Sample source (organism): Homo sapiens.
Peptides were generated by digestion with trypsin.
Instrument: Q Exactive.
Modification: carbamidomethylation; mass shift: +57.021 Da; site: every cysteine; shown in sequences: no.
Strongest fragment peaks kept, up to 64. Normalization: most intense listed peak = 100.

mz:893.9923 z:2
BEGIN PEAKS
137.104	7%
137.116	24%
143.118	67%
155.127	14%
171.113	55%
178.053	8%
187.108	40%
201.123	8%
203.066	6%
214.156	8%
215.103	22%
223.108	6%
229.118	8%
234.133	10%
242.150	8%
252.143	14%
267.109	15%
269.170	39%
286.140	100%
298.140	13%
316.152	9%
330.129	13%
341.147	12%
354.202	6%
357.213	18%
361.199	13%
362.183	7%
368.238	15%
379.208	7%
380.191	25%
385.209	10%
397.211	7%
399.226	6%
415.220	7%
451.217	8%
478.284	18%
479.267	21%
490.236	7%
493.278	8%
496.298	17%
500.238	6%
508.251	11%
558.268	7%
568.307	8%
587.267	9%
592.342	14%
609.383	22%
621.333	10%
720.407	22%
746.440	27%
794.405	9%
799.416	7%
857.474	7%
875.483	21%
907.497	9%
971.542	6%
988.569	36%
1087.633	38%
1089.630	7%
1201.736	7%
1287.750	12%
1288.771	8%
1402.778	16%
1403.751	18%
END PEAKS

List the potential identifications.
GLDVDSLVIEHIQVNK(+8)
Confidence in the match: near certain

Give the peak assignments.
y(1): 155.127
y(2): 269.170
y(3): 368.238
y(4): 496.298
y(5): 609.383
y(6): 746.440
y(7): 875.483
y(8): 988.569
y(9): 1087.633
y(11): 1287.750
y(12): 1402.778
b(2): 171.113
b(3): 286.140
b(4): 385.209
b(5): 500.238
b(6): 587.267
b(8): 799.416
y(1)-H2O: 137.116
y(2)-NH3: 252.143
y(4)-H2O: 478.284
y(4)-NH3: 479.267
y(7)-H2O: 857.474
y(8)-NH3: 971.542
a(2): 143.118
a(4): 357.213
internal DV-CO: 187.108
internal SL: 201.123
internal DS: 203.066
internal IQ-CO: 214.156
internal DV: 215.103
internal LD: 229.118
internal IQ: 242.150
internal EH: 267.109
internal DSL-H2O: 298.140
internal DSL: 316.152
internal DVD: 330.129
internal IEH-H2O: 362.183
internal HIQ: 379.208
internal IEH: 380.191
internal VDSL: 415.220
internal IEHI: 493.278
internal EHIQ: 508.251